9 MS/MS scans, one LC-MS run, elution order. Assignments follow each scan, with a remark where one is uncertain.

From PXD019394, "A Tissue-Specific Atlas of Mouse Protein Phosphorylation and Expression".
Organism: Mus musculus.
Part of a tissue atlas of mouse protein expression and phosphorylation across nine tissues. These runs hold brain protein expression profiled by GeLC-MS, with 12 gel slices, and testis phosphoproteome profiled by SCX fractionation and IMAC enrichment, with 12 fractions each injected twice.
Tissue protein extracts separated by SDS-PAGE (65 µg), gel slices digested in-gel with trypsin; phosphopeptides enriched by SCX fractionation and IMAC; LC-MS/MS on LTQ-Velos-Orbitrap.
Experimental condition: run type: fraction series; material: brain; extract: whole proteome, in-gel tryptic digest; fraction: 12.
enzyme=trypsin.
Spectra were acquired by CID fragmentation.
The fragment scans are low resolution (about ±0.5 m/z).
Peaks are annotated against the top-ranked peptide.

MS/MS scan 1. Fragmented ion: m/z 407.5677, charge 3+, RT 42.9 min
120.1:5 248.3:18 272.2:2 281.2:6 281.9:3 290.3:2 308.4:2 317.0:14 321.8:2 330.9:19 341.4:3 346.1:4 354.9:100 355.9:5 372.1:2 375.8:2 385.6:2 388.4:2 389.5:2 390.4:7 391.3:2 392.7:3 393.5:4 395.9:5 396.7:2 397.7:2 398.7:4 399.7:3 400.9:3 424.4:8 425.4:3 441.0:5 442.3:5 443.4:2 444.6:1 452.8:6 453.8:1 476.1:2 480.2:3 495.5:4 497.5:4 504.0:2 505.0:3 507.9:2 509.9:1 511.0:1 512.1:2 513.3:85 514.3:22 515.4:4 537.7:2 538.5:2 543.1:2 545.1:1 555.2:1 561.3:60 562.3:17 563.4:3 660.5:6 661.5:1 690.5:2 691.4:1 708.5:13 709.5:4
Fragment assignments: 317.0 [y3+] | 561.3 [y5+] | 281.2 [y5++] | 708.5 [y6+] | 354.9 [y6++] | 390.4 [y7++] | 441.0 [y8++] | 497.5 [y9++] | 442.3 [b4+] | 513.3 [b5+] | 660.5 [b6+] | 330.9 [b6++] | 452.8 [b8++] | 248.3 [b5-H2O++] | 120.1 [F immonium] | 514.3 [b5+ isotope] | 562.3 [y5+ isotope] | 661.5 [b6+ isotope] | 709.5 [y6+ isotope]
Proposed peptide: KVITAFN[Deamidated]EGLK
Certainty: secure
Could also be: n/a
Mods: deamidation on N7 | Error: +0.0 ppm | Bond coverage: 6 of 10 | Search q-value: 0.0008 | Measured neutral mass: 1219.681 Da | Stretches of unproven order: K1-V2, N7-E8, G9-K11

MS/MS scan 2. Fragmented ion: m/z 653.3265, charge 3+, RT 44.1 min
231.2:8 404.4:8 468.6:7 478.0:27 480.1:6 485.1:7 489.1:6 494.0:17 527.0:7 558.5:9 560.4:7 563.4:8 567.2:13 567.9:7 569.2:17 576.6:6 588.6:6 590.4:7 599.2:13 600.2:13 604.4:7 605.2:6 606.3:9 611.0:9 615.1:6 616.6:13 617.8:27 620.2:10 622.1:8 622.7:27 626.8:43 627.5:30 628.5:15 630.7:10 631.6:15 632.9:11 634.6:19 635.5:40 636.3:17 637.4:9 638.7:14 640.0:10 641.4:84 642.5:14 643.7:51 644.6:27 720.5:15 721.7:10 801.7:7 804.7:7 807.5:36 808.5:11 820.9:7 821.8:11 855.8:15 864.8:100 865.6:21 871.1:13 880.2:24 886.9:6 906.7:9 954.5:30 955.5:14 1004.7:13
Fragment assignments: 560.4 [y5+] | 720.5 [y6+] | 807.5 [y7+] | 404.4 [y7++] | 954.5 [y8+] | 478.0 [y8++] | 820.9 [y14++] | 864.8 [y15++] | 231.2 [b2+] | 1004.7 [b9+] | 576.6 [b10++] | 906.7 [b16++] | 494.0 [b9-H2O++] | 611.0 [b11-H2O++] | 808.5 [y7+ isotope] | 955.5 [y8+ isotope]
Proposed peptide: TESTVK[Carbamidomethyl]TTVFSC[Carbamidomethyl]NLGEK
Certainty: favoured
Could also be: n/a
Measured neutral mass: 1956.958 Da

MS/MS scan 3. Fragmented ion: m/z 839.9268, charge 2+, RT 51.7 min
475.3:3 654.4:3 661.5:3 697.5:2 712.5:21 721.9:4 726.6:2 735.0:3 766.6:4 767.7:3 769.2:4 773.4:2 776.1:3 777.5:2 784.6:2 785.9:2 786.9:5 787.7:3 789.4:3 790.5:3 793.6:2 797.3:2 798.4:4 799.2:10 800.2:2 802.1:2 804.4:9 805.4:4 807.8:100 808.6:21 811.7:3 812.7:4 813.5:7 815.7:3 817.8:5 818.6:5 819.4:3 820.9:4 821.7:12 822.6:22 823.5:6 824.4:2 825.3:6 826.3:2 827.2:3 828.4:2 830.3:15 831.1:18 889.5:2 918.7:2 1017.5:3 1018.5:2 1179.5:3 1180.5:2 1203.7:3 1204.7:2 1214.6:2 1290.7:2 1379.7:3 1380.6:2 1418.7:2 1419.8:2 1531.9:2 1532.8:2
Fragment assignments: 475.3 [y4+] | 661.5 [y5+] | 789.4 [y6+] | 1179.5 [y9+] | 1379.7 [y11+] | 1017.5 [b9+] | 1203.7 [b10+] | 1290.7 [b11+] | 1418.7 [b12+] | 830.3 [p-H2O++] | 1018.5 [b9+ isotope] | 1180.5 [y9+ isotope] | 1204.7 [b10+ isotope] | 1380.6 [y11+ isotope] | 1419.8 [b12+ isotope]
Proposed peptide: KGISLNM[Oxidation]EQWSQLK with an M+1 precursor
Certainty: uncertain
Could also be: KGISLNM[Oxidation]EQ[Deamidated]WSQLK (outside chance); KGISLN[Deamidated]M[Oxidation]EQWSQLK (outside chance); KGISLNM[Oxidation]EQWSQ[Deamidated]LK (outside chance)
Protein: Activated RNA polymerase II transcriptional coactivator p15 (Sub1, P11031) | Measured neutral mass: 1677.839 Da (M+1 peak)

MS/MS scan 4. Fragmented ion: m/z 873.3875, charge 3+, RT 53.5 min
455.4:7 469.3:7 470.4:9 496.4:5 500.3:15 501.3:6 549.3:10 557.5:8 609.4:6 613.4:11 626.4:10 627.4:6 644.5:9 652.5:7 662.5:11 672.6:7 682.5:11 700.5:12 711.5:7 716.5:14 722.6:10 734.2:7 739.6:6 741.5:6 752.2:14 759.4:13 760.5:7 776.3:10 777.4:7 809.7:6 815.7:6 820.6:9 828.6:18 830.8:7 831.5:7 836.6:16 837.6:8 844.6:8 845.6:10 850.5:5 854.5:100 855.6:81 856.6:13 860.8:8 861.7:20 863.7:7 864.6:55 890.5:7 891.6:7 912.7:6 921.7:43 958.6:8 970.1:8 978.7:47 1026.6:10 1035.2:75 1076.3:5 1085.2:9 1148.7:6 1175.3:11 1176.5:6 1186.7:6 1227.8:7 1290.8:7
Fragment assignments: 711.5 [y7+] | 958.6 [y9+] | 1175.3 [y11+] | 752.2 [y14++] | 864.6 [y16++] | 921.7 [y17++] | 978.7 [y18++] | 1035.2 [y19++] | 1085.2 [y20++] | 662.5 [b6+] | 776.3 [b7+] | 890.5 [b8+] | 1186.7 [b11+] | 722.6 [b13++] | 759.4 [b7-NH3+] | 549.3 [b5+ or y5-H2O+] | 1026.6 [b19++ or y19-H2O++] | 760.5 [b7-NH3+ isotope] | 1176.5 [y11+ isotope]
Proposed peptide: SSFQVLNNPQAQQ[Deamidated]GC[Carbamidomethyl]SC[Carbamidomethyl]GSSFSVK
Certainty: outside chance
Could also be: SSFQVLNNPQAQ[Deamidated]QGC[Carbamidomethyl]SC[Carbamidomethyl]GSSFSVK (outside chance); SSFQVLN[Deamidated]NPQAQQGC[Carbamidomethyl]SC[Carbamidomethyl]GSSFSVK (outside chance); SSFQVLNN[Deamidated]PQAQQGC[Carbamidomethyl]SC[Carbamidomethyl]GSSFSVK (outside chance)
Localization is not certain.
Protein: Iron-sulfur cluster assembly 2 homolog, mitochondrial (Isca2, Q9DCB8) | Measured neutral mass: 2617.141 Da

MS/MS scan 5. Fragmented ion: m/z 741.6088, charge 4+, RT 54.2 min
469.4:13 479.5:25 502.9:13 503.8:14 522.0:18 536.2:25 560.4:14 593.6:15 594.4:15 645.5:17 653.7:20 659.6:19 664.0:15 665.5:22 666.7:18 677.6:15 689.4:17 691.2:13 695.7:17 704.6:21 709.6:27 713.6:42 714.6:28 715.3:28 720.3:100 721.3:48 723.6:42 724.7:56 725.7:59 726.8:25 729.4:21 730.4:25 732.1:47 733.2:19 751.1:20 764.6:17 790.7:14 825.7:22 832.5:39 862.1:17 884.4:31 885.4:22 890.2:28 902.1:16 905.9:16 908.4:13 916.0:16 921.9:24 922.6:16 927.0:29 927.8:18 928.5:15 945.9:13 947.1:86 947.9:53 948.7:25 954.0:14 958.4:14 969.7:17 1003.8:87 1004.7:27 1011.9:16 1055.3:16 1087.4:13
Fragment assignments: 677.6 [y6+] | 947.1 [y17++] | 1003.8 [y18++] | 884.4 [y23+++] | 922.6 [b16++]
Proposed peptide: SPQRPFPM[Oxidation]IDENNDVSEEALSSDIKK with an M+1 precursor
Certainty: uncertain
Could also be: SPQRPFPM[Oxidation]IDEN[Deamidated]NDVSEEALSSDIKK (outside chance); SPQ[Deamidated]RPFPM[Oxidation]IDENNDVSEEALSSDIKK (outside chance); SPQRPFPM[Oxidation]IDENN[Deamidated]DVSEEALSSDIKK (outside chance)
Measured neutral mass: 2962.406 Da (M+1 peak)

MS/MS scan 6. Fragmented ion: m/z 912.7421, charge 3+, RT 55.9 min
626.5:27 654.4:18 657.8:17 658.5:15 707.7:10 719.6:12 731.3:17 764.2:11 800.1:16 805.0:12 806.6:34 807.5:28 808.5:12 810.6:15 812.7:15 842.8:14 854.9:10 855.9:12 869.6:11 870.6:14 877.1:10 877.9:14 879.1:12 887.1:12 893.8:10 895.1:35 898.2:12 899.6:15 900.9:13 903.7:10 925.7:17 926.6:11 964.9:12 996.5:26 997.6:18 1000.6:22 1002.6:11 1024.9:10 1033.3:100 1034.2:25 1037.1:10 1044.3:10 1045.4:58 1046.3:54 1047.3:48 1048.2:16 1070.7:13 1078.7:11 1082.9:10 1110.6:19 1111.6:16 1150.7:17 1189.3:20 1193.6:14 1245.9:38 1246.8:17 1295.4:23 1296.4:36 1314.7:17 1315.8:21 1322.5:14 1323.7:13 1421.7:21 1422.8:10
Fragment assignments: 810.6 [y7+] | 925.7 [y8+] | 996.5 [y9+] | 1110.6 [y10+] | 1314.7 [y12+] | 707.7 [y13++] | 1245.9 [b21++] | 926.6 [y8+ isotope] | 997.6 [y9+ isotope] | 1111.6 [y10+ isotope]
Proposed peptide: MEGYQRPC[Carbamidomethyl]DE[Carbamidomethyl]VGFNADEAHNIVK
Certainty: outside chance
Could also be: [Carbamidomethyl]-MEGYQRPC[Carbamidomethyl]DEVGFNADEAHNIVK (outside chance); MEGYQRPC[Carbamidomethyl]D[Carbamidomethyl]EVGFNADEAHNIVK (outside chance); ME[Carbamidomethyl]GYQRPC[Carbamidomethyl]DEVGFNADEAHNIVK (outside chance)
Localization is not certain.
Measured neutral mass: 2735.204 Da

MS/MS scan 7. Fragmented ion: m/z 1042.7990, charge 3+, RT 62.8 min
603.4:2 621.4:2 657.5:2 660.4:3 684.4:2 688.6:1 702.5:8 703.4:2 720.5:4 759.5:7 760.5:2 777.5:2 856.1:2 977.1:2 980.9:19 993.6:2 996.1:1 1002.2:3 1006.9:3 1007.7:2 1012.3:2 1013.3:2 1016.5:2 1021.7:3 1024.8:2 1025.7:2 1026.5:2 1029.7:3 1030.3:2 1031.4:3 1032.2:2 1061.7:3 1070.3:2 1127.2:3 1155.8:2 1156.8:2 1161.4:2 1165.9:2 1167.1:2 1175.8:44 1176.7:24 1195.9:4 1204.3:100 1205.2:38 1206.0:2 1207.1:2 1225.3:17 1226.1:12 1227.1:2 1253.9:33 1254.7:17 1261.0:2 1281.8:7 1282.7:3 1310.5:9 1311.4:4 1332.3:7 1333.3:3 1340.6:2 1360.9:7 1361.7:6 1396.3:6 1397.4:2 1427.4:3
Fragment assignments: 1127.2 [y18++] | 1204.3 [y20++] | 1253.9 [y21++] | 1310.5 [y22++] | 1396.3 [y24++] | 720.5 [b7+] | 702.5 [b7-H2O+] | 703.4 [b7-H2O+ isotope]
Proposed peptide: YDGATIVPGD[Carbamidomethyl]QGADYQHFIQQC[Carbamidomethyl]TDDVR
Certainty: outside chance
Could also be: YDGATIVPGDQGAD[Carbamidomethyl]YQHFIQQC[Carbamidomethyl]TDDVR (outside chance); YDGATIVPGDQGADYQH[Carbamidomethyl]FIQQC[Carbamidomethyl]TDDVR (outside chance)
Localization is not certain.
Measured neutral mass: 3125.375 Da

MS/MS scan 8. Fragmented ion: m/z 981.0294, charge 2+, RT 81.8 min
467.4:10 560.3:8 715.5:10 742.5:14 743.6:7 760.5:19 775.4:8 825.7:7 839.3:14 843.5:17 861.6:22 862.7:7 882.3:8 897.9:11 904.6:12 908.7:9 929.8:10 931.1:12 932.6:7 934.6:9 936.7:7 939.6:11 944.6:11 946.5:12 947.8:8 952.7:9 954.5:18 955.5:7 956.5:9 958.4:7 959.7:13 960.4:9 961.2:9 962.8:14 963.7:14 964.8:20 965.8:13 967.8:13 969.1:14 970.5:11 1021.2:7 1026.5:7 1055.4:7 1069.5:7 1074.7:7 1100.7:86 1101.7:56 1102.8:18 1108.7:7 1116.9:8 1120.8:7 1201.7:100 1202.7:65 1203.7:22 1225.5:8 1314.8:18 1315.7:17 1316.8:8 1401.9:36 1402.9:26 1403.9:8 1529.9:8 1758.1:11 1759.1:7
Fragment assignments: 904.6 [y8+] | 1100.7 [y10+] | 1201.7 [y11+] | 1314.8 [y12+] | 1401.9 [y13+] | 1529.9 [y14+] | 839.3 [y15++] | 560.3 [b6+] | 760.5 [b8+] | 861.6 [b9+] | 1758.1 [b17+] | 936.7 [y18-H2O++] | 742.5 [b8-H2O+] | 843.5 [b9-H2O+] | 862.7 [b9+ isotope] | 1101.7 [y10+ isotope] | 1202.7 [y11+ isotope] | 1315.7 [y12+ isotope] | 1402.9 [y13+ isotope]
Proposed peptide: AGGVFQSITPVEIDMIVGK
Certainty: secure
Could also be: n/a
Mods: none | Error: +5.2 ppm | Bond coverage: 8 of 18 | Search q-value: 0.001 | Protein: Profilin-2 (Pfn2, Q9JJV2) | Measured neutral mass: 1960.044 Da | Stretches of unproven order: A1-V4, P10-V11, E12-V17, G18-K19

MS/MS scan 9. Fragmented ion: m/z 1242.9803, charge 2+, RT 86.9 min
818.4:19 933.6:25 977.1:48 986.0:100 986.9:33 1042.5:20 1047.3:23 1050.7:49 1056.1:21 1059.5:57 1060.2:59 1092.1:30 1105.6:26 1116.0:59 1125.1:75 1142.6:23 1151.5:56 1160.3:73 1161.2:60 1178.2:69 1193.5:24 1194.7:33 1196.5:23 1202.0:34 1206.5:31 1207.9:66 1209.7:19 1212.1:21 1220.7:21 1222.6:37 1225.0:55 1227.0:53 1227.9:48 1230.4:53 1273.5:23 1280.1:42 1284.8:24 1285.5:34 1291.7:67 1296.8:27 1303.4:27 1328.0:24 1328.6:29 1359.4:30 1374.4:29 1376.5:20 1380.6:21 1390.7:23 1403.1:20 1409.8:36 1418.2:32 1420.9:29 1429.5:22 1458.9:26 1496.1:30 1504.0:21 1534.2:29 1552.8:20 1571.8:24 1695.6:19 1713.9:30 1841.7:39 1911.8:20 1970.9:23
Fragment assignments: 1194.7 [y9+] | 1380.6 [y11+] | 1552.8 [y13+] | 1911.8 [y16+] | 818.4 [b7+] | 933.6 [b8+] | 1105.6 [b10+] | 1291.7 [b12+] | 1713.9 [b15+] | 1841.7 [b16+] | 1970.9 [b17+] | 1273.5 [b12-H2O+] | 1695.6 [b15-H2O+]
Proposed peptide: VMETLDEDGDGEC[Carbamidomethyl]DFQEFMAF
Certainty: probable
Could also be: n/a
Mods: carbamidomethylation on C13 | Error: +0.7 ppm | Bond coverage: 8 of 20 | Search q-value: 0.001 | Protein: Protein S100-B (S100b, P50114) | Measured neutral mass: 2483.946 Da | Stretches of unproven order: V1-L5, D6-E7, G9-D10, G11-E12, C13-F15, F18-F21